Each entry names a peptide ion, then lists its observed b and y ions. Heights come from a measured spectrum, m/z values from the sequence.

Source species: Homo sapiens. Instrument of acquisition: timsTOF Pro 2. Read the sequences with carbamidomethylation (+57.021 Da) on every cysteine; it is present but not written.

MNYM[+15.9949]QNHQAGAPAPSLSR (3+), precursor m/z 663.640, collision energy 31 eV
727.4097:100 = y7
680.2820:44 = b12++
929.4366:39 = y17++
559.3198:37 = y5
596.2371:37 = b10++
717.3658:36 = y14++
556.1894:36 = b4
798.2909:33 = b6
364.2085:31 = y7++
631.7557:31 = b11++
855.4683:30 = y9
246.0907:29 = b2
527.7856:23 = y11++
864.3851:22 = b16++
1262.5042:21 = b11
872.4152:20 = y16++
684.2480:18 = b5
926.5054:17 = y10
630.3569:8 = y6

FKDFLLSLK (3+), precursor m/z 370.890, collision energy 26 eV
651.3501:100 = b5
391.1976:81 = b3
276.1707:70 = b2
260.1969:69 = y2
347.2289:69 = y3
460.3130:57 = y4
538.2660:47 = b4

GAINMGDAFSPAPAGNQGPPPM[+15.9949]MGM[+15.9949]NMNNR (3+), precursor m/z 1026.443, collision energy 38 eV
711.2933:100 = y12++
403.2048:63 = y3
730.3188:60 = b8
544.2548:59 = b6
973.4104:59 = y18++
1361.5686:55 = y26++
739.8040:53 = y13++
534.2453:51 = y4
803.8333:51 = y14++
659.2817:50 = b7
964.4193:49 = b10
487.2333:48 = b5
1100.9714:44 = y21++
1057.4553:40 = y20++
1421.5792:38 = y12
877.3873:36 = b9
860.8547:36 = y15++
1418.5901:30 = y27++
852.3451:27 = y7
983.3856:9 = y8
1324.5265:6 = y11

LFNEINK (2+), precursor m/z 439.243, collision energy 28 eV
617.3253:100 = y5
261.1557:93 = y2
503.2824:90 = y4
375.2027:75 = b3
764.3937:74 = y6
617.3293:68 = b5
731.3723:37 = b6

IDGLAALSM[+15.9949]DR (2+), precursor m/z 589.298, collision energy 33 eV
708.3345:100 = y6
779.3716:86 = y7
286.1397:66 = b3
949.4772:60 = y9
437.1813:55 = y3
637.2974:54 = y5
399.2238:44 = b4
541.2980:42 = b6
229.1183:37 = b2
524.2133:37 = y4
1064.5040:30 = y10
892.4557:5 = y8

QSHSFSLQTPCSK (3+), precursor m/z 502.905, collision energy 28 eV
587.2573:100 = b5
491.2282:88 = y4
646.3086:72 = y11++
394.1755:70 = y3
720.3345:68 = y6
689.8246:62 = y12++
592.2759:45 = y5
534.2631:44 = y9++
458.2196:42 = b8++
296.6416:39 = y5++
440.1888:35 = b4
674.2892:34 = b6
833.4186:33 = y7
787.3734:24 = b7
680.8011:21 = b12++
920.4506:18 = y8
1154.5510:15 = y10
915.4319:3 = b8

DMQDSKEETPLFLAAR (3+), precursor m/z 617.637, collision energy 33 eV
577.3456:100 = y5
690.4297:46 = y6
787.4825:41 = y7
317.1932:39 = y3
532.7137:37 = b9++
394.2449:35 = y7++
581.2401:32 = b10++
888.5302:29 = y8
1064.4200:27 = b9
802.9175:26 = y14++
375.1333:24 = b3
738.8883:23 = y13++
430.2773:22 = y4
1017.5728:20 = y9
247.0747:19 = b2
834.3298:19 = b7
963.3724:19 = b8
577.1923:15 = b5
1146.6154:13 = y10
1274.5569:10 = b11
490.1602:9 = b4
681.3748:7 = y12++
444.7687:2 = y8++

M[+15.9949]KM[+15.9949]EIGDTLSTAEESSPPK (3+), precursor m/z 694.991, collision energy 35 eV
341.2183:100 = y3
773.3676:81 = y7
422.7060:55 = y8++
428.2504:51 = y4
844.4047:51 = y8
244.1656:45 = y2
837.3481:45 = b7
469.7015:45 = b8++
644.3250:44 = y6
569.7596:43 = b10++
1032.4844:40 = y10
1051.4799:39 = b9
387.1874:39 = y7++
515.2824:37 = y5
665.2997:29 = b5
945.4524:28 = y9
722.3212:27 = b6
552.2156:26 = b4
938.3958:24 = b8
1138.5118:22 = b10
1145.5685:13 = y11